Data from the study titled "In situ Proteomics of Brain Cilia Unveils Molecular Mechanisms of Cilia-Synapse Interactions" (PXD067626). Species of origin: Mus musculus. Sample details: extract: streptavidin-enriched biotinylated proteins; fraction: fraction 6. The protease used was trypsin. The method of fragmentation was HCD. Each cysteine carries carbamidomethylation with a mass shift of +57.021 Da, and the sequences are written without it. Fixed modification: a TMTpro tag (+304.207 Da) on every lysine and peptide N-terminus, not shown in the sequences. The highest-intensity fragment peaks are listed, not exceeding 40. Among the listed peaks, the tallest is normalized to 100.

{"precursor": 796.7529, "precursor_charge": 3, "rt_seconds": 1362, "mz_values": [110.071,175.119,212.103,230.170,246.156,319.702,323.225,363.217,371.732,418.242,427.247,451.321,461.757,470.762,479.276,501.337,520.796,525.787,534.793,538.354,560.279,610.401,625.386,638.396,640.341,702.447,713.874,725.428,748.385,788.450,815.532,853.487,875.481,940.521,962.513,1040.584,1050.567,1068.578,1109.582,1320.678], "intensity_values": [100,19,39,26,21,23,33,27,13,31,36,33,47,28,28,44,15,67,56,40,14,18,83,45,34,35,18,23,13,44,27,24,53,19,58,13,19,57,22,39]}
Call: PVHSQSQPNFSSYSSK
Estimated probability: 99%
Next best: none in contention
Modifications: only the fixed ones
Chemical formula: C93[13C]14H164N24[15N]4O33
Theoretical neutral mass: 2387.2367 Da
Organism: Mus musculus
Observed mass: 2387.237 Da
Order taken from the database: P1-V2, P8-N9
Peaks accounted for: [(110.071, "immonium H"), (625.386, "y3"), (525.787, "b7-H2O²⁺"), (962.513, "y6"), (1068.578, "b7"), (534.793, "b7²⁺"), (875.481, "y5"), (461.757, "b6-H2O²⁺"), (638.396, "b3"), (788.450, "y4"), (501.337, "b2"), (538.354, "y2"), (1320.678, "y9"), (212.103, "internal-PN"), (427.247, "b5²⁺"), (640.341, "b9²⁺"), (451.321, "y1"), (418.242, "b5-H2O²⁺"), (470.762, "b6²⁺"), (363.217, "b4²⁺"), (853.487, "b5"), (725.428, "b4"), (319.702, "b3²⁺"), (1109.582, "y7"), (940.521, "b6"), (1050.567, "b7-H2O"), (713.874, "b10²⁺"), (610.401, "a3"), (1040.584, "a7"), (748.385, "b11-H2O²⁺")]